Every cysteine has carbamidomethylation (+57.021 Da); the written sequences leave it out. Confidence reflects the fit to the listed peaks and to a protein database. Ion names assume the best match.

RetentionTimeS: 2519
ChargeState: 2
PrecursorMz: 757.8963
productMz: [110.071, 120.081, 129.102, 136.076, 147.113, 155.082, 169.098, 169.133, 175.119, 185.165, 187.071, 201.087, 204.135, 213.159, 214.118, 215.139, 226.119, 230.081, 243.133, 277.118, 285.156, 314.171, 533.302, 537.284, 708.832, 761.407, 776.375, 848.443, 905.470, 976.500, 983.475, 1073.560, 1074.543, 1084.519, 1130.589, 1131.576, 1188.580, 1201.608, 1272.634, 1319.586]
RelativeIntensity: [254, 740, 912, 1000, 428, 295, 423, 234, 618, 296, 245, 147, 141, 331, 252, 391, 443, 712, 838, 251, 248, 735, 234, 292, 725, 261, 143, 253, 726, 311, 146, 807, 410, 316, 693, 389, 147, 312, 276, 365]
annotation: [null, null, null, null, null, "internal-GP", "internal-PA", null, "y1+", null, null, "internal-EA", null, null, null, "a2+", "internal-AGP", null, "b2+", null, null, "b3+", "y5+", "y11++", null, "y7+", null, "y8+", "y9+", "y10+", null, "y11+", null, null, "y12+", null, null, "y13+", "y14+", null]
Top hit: LEAAGPAGSEVSLASR 99%
Chemical formula: C63H107N19O24
Error: +2.9 ppm
Backbone bonds with an ion: 10 of 15
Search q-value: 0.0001
Protein's organism: Phaeocystis antarctica
Observed mass: 1513.778 Da

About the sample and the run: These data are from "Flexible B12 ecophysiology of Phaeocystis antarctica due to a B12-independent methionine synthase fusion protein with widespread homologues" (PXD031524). The sample originates from Phaeocystis antarctica. The protease used was trypsin. The data come from Q Exactive.